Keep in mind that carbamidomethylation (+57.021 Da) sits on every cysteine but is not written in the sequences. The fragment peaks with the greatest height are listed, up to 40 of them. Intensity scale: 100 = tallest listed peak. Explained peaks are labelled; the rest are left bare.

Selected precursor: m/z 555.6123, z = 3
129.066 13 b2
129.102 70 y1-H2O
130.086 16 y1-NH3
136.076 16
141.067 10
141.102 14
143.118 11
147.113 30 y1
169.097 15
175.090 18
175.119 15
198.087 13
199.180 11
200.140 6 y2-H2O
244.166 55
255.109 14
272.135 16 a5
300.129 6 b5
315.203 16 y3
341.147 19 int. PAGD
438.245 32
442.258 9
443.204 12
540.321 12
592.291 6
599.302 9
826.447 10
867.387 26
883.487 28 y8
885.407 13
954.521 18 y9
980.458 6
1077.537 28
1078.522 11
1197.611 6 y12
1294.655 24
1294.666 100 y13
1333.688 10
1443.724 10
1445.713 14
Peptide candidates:
* AGGGGAPAGDAPVKDEPAK | 90%
Precursor error: -0.9 ppm; Cleavages seen: 8 of 18; Stretches of unproven order: A1-G2, A8-D10, P12-E16, P17-A18

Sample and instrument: Sample species: Verticillium dahliae JR2. Conditions of this sample: strain: JR2; material: mycelium; medium: potato dextrose medium; time: 72 h growth; extract: GFP-Trap affinity pull-down. The proteins had been digested by trypsin. Recorded on Q Exactive HF. Where isotope peaks gave a fragment's charge, it was converted to its singly charged m/z.